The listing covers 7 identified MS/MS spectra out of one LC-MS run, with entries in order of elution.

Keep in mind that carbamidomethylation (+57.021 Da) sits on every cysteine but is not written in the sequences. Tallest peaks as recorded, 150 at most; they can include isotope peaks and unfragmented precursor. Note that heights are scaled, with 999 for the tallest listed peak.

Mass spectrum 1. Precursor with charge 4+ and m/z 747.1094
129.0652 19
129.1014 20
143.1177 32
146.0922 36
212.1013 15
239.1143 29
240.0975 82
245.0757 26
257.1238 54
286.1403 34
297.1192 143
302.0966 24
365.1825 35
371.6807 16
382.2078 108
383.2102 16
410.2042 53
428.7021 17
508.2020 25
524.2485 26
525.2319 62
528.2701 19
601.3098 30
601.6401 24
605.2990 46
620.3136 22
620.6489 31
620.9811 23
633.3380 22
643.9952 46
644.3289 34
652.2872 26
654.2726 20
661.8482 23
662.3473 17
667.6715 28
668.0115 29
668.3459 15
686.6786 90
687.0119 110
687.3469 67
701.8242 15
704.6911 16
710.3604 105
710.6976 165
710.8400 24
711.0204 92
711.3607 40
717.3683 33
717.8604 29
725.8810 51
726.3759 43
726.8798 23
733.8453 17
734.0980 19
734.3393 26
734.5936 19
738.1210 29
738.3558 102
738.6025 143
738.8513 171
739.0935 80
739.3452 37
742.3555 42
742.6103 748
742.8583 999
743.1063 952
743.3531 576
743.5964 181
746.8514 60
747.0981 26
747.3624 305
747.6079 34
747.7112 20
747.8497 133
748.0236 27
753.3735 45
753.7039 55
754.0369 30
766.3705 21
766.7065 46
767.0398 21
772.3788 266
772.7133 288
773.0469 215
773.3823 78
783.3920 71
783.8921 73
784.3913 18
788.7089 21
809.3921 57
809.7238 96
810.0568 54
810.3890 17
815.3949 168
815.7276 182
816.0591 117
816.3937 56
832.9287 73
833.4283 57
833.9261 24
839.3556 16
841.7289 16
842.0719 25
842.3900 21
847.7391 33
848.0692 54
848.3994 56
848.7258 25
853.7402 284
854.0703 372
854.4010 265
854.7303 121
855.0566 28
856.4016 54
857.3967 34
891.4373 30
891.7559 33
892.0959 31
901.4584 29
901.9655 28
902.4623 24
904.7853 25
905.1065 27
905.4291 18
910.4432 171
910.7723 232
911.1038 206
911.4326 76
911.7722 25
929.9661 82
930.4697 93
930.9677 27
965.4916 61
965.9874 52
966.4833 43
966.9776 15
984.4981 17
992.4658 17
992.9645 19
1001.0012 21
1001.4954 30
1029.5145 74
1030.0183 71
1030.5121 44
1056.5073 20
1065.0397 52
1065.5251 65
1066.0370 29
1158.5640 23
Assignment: QQGLDEGEAGAAGHVDQGPLAKNHGSQGTR [99%]
Mods: none
Explained intensity: 78%
Marked peaks:
  742.8583 prec-17(4+)
  743.1063 prec-17(4+) M+1
  742.6103 prec-18(4+)
  743.3531 prec-17(4+) M+2
  854.0703 y26(3+) M+1
  772.7133 y24(3+) M+1
  853.7402 y26(3+)
  772.3788 y24(3+)
  854.4010 y26(3+) M+2
  910.7723 y28(3+) M+1
  773.0469 y24(3+) M+2
  911.1038 y28(3+) M+2
  815.7276 y25(3+) M+1
  910.4432 y28(3+)
  815.3949 y25(3+)
  710.6976 y22(3+) M+1
  297.1192 b3-17
  854.7303 y26(3+) M+3
  816.0591 y25(3+) M+2
  687.0119 y21(3+) M+1
  710.3604 y22(3+)
  930.4697 y18(2+) M+1
  686.6786 y21(3+)
  240.0975 b2-17
  929.9661 y18(2+)
  773.3823 y24(3+) M+3
  911.4326 y28(3+) M+3
  1029.5145 y21(2+)
  783.8921 y15(2+) M+1
  832.9287 y16(2+)
  783.3920 y15(2+)
  1030.0183 y21(2+) M+1
  687.3469 y21(3+) M+2
  1065.5251 b22(2+)
  525.2319 b5-17
  965.4916 y19(2+)
  833.4283 y16(2+) M+1
  816.3937 y25(3+) M+3
  753.7039 y23(3+) M+1
  257.1238 b2
  856.4016 y8
  410.2042 b4-17
  1065.0397 y22(2+)
  965.9874 y19(2+) M+1
  725.8810 y14(2+)
  643.9952 y19(3+)
  605.2990 y6
  753.3735 y23(3+)
  1030.5121 y21(2+) M+2
  966.4833 y19(2+) M+2
  726.3759 y14(2+) M+1
  742.3555 y7
  644.3289 y19(3+) M+1
  286.1403 y8(3+)
  717.3683 y14-17(2+)
  620.6489 y18(3+) M+1
  754.0369 y23(3+) M+2
  601.3098 y17(3+)
  891.4373 y27(3+)
  1001.4954 y20(2+) M+1
  668.0115 y20(3+) M+1
  239.1143 b2-18
  901.4584 y17(2+)
  667.6715 y20(3+)
  901.9655 y17(2+) M+1
  930.9677 y18(2+) M+2
  245.0757 internal-DE
  524.2485 b5-18
  652.2872 b14-18(2+)
  902.4623 y17(2+) M+2
  302.0966 internal-DEG
  601.6401 y17(3+) M+1
  833.9261 y16(2+) M+2
  726.8798 y14(2+) M+2
  661.8482 y13(2+)
  620.9811 y18(3+) M+2
  633.3380 y12(2+)
  620.3136 y18(3+)
  842.3900 b26(3+)
  1001.0012 y20(2+)
  1056.5073 b22-18(2+)
  654.2726 b6-17
  129.0652 internal-AG
  992.9645 b21-18(2+) M+1
  528.2701 y10(2+)
  784.3913 y15(2+) M+2
  428.7021 y8(2+)
  984.4981 y9
  662.3473 y13(2+) M+1
  992.4658 b21-18(2+)
  371.6807 y7(2+)
  839.3556 b8-18
  966.9776 y19(2+) M+3
  668.3459 y20(3+) M+2
  701.8242 b15-18(2+)

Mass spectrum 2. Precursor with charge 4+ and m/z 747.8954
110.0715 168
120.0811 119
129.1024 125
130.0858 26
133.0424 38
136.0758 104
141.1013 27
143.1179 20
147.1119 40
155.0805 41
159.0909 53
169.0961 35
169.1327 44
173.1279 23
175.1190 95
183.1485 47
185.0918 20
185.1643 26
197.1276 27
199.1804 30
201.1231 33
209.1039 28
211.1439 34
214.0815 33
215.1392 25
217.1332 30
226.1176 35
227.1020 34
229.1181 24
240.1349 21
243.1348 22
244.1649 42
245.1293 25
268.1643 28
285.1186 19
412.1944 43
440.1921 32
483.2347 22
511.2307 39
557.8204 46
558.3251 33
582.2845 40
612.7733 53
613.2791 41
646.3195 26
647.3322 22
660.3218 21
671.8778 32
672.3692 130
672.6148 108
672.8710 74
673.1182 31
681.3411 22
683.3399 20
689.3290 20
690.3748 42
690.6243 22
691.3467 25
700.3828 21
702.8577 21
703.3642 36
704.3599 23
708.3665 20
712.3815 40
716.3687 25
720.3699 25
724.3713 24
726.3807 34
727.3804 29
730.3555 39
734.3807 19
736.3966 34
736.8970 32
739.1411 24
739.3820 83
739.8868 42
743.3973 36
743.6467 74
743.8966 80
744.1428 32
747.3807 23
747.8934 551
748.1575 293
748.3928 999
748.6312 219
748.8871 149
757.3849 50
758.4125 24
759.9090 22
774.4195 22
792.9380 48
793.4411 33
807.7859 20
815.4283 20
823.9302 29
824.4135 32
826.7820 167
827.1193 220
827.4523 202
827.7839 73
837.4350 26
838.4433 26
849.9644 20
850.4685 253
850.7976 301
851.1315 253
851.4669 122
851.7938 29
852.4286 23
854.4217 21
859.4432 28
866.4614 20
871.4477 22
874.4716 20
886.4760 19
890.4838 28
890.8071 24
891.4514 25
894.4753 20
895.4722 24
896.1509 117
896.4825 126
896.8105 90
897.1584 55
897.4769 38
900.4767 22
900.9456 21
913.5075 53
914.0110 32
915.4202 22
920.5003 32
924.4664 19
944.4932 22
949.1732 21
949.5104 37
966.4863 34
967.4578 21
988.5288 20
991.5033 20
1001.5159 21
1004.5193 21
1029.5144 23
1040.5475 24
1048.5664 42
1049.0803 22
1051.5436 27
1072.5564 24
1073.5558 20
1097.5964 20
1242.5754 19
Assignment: GSSAHAGGLRPGDQILEVEGLAVGGLSRER [90%]
Mods: none
Explained intensity: 43%
Marked peaks:
  747.8934 prec(4+)
  850.7976 y25(3+) M+1
  851.1315 y25(3+) M+2
  850.4685 y25(3+)
  827.1193 y24(3+) M+1
  827.4523 y24(3+) M+2
  110.0715 imm(H)
  826.7820 y24(3+)
  896.4825 y26(3+) M+1
  851.4669 y25(3+) M+3
  896.1509 y26(3+)
  175.1190 y1
  896.8105 y26(3+) M+2
  743.8966 prec-17(4+) M+1
  743.6467 prec-17(4+)
  827.7839 y24(3+) M+3
  913.5075 y17(2+)
  757.3849 y7-17
  792.9380 y15(2+)
  557.8204 y11(2+)
  412.1944 a5
  582.2845 b13(2+)
  511.2307 b6
  743.3973 prec-18(4+)
  966.4863 b20(2+)
  736.3966 y14(2+)
  558.3251 y11(2+) M+1
  793.4411 y15(2+) M+1
  214.0815 b3-18
  671.8778 y13(2+)
  736.8970 y14(2+) M+1
  440.1921 b5
  744.1428 prec-17(4+) M+2
  914.0110 y17(2+) M+1
  823.9302 b17(2+)
  646.3195 b14(2+)
  774.4195 y7
  483.2347 a6
  700.3828 y6-17
  702.8577 b15(2+)
  1097.5964 y11-17
  991.5033 b11
  807.7859 y23(3+)
  285.1186 b4-18

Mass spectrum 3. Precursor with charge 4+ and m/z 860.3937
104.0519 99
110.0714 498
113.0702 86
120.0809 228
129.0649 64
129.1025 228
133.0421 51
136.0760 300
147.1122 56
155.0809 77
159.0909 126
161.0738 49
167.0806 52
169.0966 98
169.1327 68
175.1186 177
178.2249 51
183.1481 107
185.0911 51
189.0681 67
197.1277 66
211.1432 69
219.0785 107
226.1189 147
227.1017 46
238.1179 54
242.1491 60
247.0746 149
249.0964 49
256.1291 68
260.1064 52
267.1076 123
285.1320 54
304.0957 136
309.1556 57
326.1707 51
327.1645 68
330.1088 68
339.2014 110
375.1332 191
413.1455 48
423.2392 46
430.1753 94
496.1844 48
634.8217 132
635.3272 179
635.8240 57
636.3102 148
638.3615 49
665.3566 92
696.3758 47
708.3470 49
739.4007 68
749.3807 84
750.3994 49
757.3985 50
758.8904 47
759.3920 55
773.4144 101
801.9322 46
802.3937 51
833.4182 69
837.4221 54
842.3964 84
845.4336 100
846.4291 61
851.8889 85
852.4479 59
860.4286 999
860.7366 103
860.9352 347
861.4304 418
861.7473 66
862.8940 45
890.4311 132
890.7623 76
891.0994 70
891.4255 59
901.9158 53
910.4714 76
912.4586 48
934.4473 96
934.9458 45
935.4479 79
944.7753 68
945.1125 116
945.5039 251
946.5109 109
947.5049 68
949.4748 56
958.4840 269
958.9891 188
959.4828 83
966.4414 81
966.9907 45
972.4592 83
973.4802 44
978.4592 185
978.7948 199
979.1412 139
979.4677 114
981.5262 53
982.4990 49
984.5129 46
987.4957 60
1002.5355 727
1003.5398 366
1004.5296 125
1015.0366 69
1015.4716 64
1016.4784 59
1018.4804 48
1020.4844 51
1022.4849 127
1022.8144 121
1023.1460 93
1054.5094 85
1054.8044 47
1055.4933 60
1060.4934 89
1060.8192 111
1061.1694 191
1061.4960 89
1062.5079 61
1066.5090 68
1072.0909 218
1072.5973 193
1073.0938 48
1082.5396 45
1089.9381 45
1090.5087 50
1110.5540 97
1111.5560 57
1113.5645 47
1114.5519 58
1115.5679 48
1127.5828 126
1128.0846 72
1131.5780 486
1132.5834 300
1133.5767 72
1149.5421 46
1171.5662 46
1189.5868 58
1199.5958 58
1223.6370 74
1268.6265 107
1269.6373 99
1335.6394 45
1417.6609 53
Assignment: AGMDMTYSWLSRGDSTYTFHEGPVLSTSWR [99%]
Mods: none
Explained intensity: 44%
Marked peaks:
  1002.5355 y9
  110.0714 imm(H)
  1131.5780 y10
  1003.5398 y9 M+1
  136.0760 imm(Y)
  1132.5834 y10 M+1
  945.5039 y8
  120.0809 imm(F)
  978.7948 y25(3+) M+1
  375.1332 b4
  978.4592 y25(3+)
  635.3272 y11(2+) M+1
  175.1186 y1
  247.0746 internal-MD
  636.3102 y5
  304.0957 internal-GMD
  634.8217 y11(2+)
  890.4311 y23(3+)
  159.0909 imm(W)
  267.1076 internal-HE
  1060.8192 y27(3+) M+1
  946.5109 y8 M+1
  1268.6265 y11
  219.0785 internal-MD-28
  1269.6373 y11 M+1
  104.0519 imm(M)
  934.4473 y16(2+)
  1060.4934 y27(3+)
  749.3807 y6
  935.4479 y16(2+) M+2
  155.0809 internal-GP
  890.7623 y23(3+) M+1
  891.0994 y23(3+) M+2
  169.1327 internal-PV-28
  189.0681 internal-GM
  197.1277 internal-PV
  129.0649 b2
  1114.5519 y10-17
  1189.5868 y21-18(2+)
  635.8240 y11(2+) M+2
  759.3920 y13(2+) M+1
  285.1320 internal-FH
  260.1064 b3
  1020.4844 y18(2+)
  708.3470 y12(2+)
  161.0738 internal-GM-28
  249.0964 internal-HE-18
  758.8904 y13(2+)
  1113.5645 y10-18
  984.5129 y9-18
  934.9458 y16(2+) M+1

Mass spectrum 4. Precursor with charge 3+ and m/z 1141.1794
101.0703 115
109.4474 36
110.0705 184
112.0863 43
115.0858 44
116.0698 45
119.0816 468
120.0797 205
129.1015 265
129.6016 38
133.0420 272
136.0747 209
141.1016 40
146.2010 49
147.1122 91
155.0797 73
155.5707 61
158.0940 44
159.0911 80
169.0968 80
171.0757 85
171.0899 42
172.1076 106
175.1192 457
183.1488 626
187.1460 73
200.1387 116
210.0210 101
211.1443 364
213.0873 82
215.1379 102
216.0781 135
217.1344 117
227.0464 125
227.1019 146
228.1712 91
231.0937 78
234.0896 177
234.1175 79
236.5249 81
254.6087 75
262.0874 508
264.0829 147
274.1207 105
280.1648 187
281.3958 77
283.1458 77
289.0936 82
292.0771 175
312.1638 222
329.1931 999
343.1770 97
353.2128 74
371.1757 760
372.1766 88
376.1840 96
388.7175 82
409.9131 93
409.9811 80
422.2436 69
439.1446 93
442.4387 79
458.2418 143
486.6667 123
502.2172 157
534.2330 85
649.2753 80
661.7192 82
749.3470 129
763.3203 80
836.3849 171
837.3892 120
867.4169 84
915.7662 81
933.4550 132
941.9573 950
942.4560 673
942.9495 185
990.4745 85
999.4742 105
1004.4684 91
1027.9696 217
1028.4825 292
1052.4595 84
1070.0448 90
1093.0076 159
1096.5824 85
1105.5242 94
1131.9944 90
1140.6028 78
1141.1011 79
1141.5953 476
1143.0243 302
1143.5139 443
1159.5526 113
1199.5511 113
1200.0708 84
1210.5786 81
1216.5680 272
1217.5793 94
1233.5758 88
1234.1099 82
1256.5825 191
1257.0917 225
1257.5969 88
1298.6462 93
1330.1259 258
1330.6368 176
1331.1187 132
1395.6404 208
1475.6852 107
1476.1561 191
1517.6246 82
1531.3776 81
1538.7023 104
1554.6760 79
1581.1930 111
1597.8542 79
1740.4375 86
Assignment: TCPLCMFNITEGDSFSQSLGPSRSYQEPGR [99%]
Mods: only the fixed ones
Explained intensity: 59%
Marked peaks:
  329.1931 y3
  941.9573 y17(2+)
  371.1757 internal-CPL
  942.4560 y17(2+) M+1
  183.1488 internal-PL-28
  262.0874 b2
  175.1192 y1
  211.1443 internal-PL
  1143.0243 y21(2+)
  1216.5680 y11-17
  133.0420 imm(C(cam))
  1330.1259 y24(2+)
  1257.0917 y23(2+) M+1
  312.1638 y3-17
  1027.9696 y19(2+)
  136.0747 imm(Y)
  1395.6404 y25(2+)
  120.0797 imm(F)
  1256.5825 y23(2+)
  942.9495 y17(2+) M+2
  234.0896 a2
  1330.6368 y24(2+) M+1
  292.0771 internal-CM
  836.3849 y7
  502.2172 internal-PLCM
  264.0829 internal-CM-28
  227.1019 internal-EP
  458.2418 y4
  933.4550 y17-17(2+)
  749.3470 y6
  837.3892 y7 M+1
  101.0703 imm(Q)
  1159.5526 y10-17
  1199.5511 y22(2+)
  1475.6852 y26(2+)
  999.4742 y18(2+)
  274.1207 internal-LC
  215.1379 internal-IT
  1217.5793 y11-17 M+1
  439.1446 internal-CMF
  1233.5758 y11
  372.1766 internal-CPL M+1
  1257.5969 y23(2+) M+2
  990.4745 y18-18(2+)
  187.1460 internal-IT-28
  155.0797 internal-GP
  158.0940 y1-17
  112.0863 imm(R-17)

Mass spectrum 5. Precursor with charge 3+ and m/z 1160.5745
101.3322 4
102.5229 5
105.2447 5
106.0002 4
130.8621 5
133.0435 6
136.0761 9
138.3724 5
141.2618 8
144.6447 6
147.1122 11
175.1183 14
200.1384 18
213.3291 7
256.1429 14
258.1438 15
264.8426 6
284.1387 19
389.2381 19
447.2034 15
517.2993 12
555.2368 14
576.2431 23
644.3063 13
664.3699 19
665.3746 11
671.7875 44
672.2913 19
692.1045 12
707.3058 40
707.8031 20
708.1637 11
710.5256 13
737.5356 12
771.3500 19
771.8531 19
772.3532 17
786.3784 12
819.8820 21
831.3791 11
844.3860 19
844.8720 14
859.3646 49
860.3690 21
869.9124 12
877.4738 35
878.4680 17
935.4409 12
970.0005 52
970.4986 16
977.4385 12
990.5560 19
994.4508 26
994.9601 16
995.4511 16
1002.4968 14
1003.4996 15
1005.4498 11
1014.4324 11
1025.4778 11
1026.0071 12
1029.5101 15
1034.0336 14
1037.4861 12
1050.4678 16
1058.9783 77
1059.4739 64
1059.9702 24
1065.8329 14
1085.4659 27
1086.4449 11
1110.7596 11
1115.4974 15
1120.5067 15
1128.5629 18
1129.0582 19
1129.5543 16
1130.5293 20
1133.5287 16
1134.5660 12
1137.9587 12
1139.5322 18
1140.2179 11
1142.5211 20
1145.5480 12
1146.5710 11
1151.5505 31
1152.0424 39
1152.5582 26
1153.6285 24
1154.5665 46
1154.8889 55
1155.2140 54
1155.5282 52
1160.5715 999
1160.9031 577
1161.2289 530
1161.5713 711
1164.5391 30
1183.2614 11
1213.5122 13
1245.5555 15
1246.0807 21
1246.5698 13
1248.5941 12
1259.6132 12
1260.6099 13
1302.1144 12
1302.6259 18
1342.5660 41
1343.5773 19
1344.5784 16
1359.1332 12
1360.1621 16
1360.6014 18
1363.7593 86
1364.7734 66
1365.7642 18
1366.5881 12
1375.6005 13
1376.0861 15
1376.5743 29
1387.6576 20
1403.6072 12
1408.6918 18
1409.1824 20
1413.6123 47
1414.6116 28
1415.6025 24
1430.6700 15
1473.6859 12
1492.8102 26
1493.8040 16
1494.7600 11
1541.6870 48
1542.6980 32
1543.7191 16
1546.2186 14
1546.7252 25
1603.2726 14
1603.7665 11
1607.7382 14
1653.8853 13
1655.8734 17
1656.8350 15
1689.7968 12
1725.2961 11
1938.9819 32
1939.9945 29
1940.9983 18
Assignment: SPCQRETPEGAEAKPWYEPIYLGGVFQLEK [99%]
Mods: only the fixed ones
Explained intensity: 79%
Marked peaks:
  1160.5715 prec(3+)
  1161.5713 prec(3+) M+3
  1160.9031 prec(3+) M+1
  1161.2289 prec(3+) M+2
  1363.7593 y12
  1058.9783 b18(2+)
  1364.7734 y12 M+1
  1059.4739 b18(2+) M+1
  970.0005 y16(2+)
  1155.5282 b20-17(2+)
  859.3646 b7
  1541.6870 b14
  1413.6123 b13
  1154.5665 prec-18(3+)
  671.7875 b12(2+)
  1342.5660 b12
  707.3058 b13(2+)
  877.4738 y8
  1938.9819 y16
  1542.6980 b14 M+1
  1939.9945 y16 M+1
  1414.6116 b13 M+1
  1085.4659 b9
  994.4508 b17(2+)
  1492.8102 y13
  1546.7252 b27(2+) M+1
  1059.9702 b18(2+) M+2
  1153.6285 y10
  576.2431 internal-PWYE
  860.3690 b7 M+1
  819.8820 b15(2+)
  1409.1824 b25(2+) M+1
  707.8031 b13(2+) M+1
  664.3699 y5
  284.1387 internal-PW
  672.2913 b12(2+) M+1
  771.3500 b14(2+)
  771.8531 b14(2+) M+1
  990.5560 y9
  389.2381 y3
  1343.5773 b12 M+1
  1940.9983 y16 M+2
  1302.6259 b22(2+) M+1
  200.1384 internal-AK
  1408.6918 b25(2+)
  1655.8734 y14
  772.3532 b14(2+) M+2
  1493.8040 y13 M+1
  994.9601 b17(2+) M+1
  1344.5784 b12 M+2
  970.4986 y16(2+) M+1
  1050.4678 b18-17(2+)
  258.1438 y2-18
  447.2034 internal-PWY
  1245.5555 b21(2+)
  1034.0336 y17(2+)
  1546.2186 b27(2+)
  256.1429 internal-PW-28
  555.2368 internal-PEGAEA
  1213.5122 b11
  1473.6859 b26-17(2+)
  517.2993 y4
  786.3784 internal-PWYEPI
  1302.1144 b22(2+)
  1359.1332 b24(2+)
  147.1122 y1
  665.3746 y5 M+1
  831.3791 a7
  136.0761 imm(Y)
  133.0435 imm(C(cam))

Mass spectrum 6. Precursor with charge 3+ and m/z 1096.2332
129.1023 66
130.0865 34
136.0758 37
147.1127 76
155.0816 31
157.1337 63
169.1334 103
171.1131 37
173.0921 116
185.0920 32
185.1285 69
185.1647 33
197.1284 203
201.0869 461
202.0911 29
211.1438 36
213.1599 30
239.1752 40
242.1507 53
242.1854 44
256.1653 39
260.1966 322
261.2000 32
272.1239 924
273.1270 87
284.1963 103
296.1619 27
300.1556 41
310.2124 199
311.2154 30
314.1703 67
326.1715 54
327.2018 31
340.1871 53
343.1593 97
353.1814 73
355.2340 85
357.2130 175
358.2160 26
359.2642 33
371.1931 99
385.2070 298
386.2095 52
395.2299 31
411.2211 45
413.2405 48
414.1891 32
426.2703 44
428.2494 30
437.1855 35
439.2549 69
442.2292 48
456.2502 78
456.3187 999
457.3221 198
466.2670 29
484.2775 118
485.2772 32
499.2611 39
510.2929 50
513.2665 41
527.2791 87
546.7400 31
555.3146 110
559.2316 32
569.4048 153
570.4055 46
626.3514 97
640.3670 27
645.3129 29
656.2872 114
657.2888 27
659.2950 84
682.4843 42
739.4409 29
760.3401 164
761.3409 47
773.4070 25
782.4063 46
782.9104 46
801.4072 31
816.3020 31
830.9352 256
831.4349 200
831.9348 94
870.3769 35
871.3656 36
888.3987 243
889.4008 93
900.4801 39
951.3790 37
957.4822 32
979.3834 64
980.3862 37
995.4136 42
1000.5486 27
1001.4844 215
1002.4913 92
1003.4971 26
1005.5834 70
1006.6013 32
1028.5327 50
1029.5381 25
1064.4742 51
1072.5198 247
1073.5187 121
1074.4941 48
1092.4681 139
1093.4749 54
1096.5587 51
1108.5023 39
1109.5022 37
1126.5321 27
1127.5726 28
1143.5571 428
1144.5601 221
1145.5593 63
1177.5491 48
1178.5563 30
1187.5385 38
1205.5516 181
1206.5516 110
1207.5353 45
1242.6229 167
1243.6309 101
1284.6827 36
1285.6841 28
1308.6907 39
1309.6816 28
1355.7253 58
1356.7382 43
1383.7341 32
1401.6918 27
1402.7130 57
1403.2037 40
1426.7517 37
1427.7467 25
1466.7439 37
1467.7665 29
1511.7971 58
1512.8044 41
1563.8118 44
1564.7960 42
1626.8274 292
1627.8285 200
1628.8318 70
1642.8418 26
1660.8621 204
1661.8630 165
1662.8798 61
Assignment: AEALVAALQTCRVQDPPGTSTDCYLLPVLK [99%]
Mods: only the fixed ones
Explained intensity: 61%
Marked peaks:
  456.3187 y4
  272.1239 b3
  201.0869 b2
  260.1966 y2
  385.2070 b4
  1626.8274 b15
  830.9352 y15(2+)
  1660.8621 y15
  197.1284 internal-PV
  831.4349 y15(2+) M+1
  1627.8285 b15 M+1
  310.2124 internal-LPV
  457.3221 y4 M+1
  357.2130 a4
  1661.8630 y15 M+1
  569.4048 y5
  484.2775 b5
  173.0921 a2
  555.3146 b6
  169.1334 internal-PV-28
  284.1963 internal-ALV
  626.3514 b7
  343.1593 internal-VQD
  831.9348 y15(2+) M+2
  273.1270 b3 M+1
  355.2340 internal-ALVA
  147.1127 y1
  353.1814 internal-PPGT
  1628.8318 b15 M+2
  1005.5834 y8
  185.1285 internal-AL
  314.1703 internal-EAL
  129.1023 y1-18
  157.1337 internal-AL-28
  1662.8798 y15 M+2
  1511.7971 b14
  242.1507 internal-LQ
  386.2095 b4 M+1
  413.2405 internal-EALV
  782.9104 y14(2+) M+1
  782.4063 y14(2+)
  570.4055 y5 M+1
  1563.8118 y14
  242.1854 y2-18
  682.4843 y6
  1512.8044 b14 M+1
  499.2611 internal-RVQD
  256.1653 internal-AAL
  1308.6907 y11
  171.1131 internal-VA
  136.0758 imm(Y)
  1466.7439 y13
  1284.6827 b12
  211.1438 internal-LP
  437.1855 internal-CYL
  130.0865 y1-17
  185.1647 internal-LV-28
  359.2642 y3
  261.2000 y2 M+1
  1383.7341 b13
  485.2772 b5 M+1
  155.0816 internal-PG
  213.1599 internal-LV
  311.2154 internal-LPV M+1
  202.0911 b2 M+1
  739.4409 b8
  466.2670 b5-18
  1285.6841 b12 M+1
  296.1619 internal-EAL-18
  358.2160 a4 M+1
  1642.8418 y15-18
  1029.5381 y28(3+)
  773.4070 y14-18(2+)

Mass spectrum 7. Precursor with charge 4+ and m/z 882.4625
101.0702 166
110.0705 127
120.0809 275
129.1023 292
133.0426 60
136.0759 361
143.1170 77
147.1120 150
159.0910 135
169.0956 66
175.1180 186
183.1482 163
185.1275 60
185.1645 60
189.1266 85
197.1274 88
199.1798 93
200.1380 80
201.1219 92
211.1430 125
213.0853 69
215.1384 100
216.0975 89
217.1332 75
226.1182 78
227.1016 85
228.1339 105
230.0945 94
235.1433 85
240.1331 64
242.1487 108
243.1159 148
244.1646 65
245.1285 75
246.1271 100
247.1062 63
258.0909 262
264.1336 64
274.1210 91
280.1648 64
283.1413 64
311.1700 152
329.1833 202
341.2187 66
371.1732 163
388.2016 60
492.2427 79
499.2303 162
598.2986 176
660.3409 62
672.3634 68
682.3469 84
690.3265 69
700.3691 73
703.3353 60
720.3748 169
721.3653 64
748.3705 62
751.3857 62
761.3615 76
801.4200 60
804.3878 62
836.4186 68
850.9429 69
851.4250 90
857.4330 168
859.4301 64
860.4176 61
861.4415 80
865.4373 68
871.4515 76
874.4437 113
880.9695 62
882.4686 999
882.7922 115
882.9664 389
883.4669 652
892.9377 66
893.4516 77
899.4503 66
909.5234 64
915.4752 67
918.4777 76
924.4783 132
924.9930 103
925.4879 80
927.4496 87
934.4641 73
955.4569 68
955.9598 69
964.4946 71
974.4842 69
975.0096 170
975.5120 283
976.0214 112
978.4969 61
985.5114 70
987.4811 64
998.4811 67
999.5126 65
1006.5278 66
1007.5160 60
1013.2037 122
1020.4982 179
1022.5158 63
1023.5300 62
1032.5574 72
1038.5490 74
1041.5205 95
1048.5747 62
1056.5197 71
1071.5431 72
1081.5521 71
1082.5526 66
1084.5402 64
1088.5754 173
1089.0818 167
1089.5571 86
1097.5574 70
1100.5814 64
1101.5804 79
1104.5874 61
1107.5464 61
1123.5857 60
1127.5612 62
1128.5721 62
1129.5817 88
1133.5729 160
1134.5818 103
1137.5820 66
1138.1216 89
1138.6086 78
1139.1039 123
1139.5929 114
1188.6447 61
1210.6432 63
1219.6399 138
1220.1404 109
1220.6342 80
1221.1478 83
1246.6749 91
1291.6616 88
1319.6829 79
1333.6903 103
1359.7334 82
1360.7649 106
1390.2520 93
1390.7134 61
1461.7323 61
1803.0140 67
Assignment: LSQYPCLQVYVNLTSSGEKLLLYHTEETIK [99%]
Mods: only the fixed ones
Explained intensity: 32%
Marked peaks:
  136.0759 imm(Y)
  129.1023 y1-18
  975.5120 y17(2+) M+1
  329.1833 b3
  1020.4982 y8
  598.2986 internal-PCLQV
  1088.5754 y19(2+)
  975.0096 y17(2+)
  720.3748 y6
  857.4330 y7
  1089.0818 y19(2+) M+1
  101.0702 imm(Q)
  371.1732 internal-PCL
  499.2303 internal-PCLQ
  1133.5729 y9
  311.1700 b3-18
  147.1120 y1
  1219.6399 y21(2+)
  924.4783 y16(2+)
  110.0705 imm(H)
  976.0214 y17(2+) M+2
  1220.1404 y21(2+) M+1
  1134.5818 y9 M+1
  201.1219 b2
  1246.6749 y10
  1138.1216 y20(2+)
  1129.5817 y20-17(2+)
  1359.7334 y11
  1220.6342 y21(2+) M+2
  492.2427 b4
  761.3615 internal-PCLQVY
  1071.5431 b9-18
  915.4752 y16-18(2+)
  341.2187 internal-LQV
  1084.5402 b19(2+)
  1210.6432 y21-18(2+)
  1127.5612 b29(3+)
  133.0426 imm(C(cam))
  703.3353 y6-17

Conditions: Recorded for this sample: run type: standard. The data were collected using HCD fragmentation. The peptides are synthetic standards.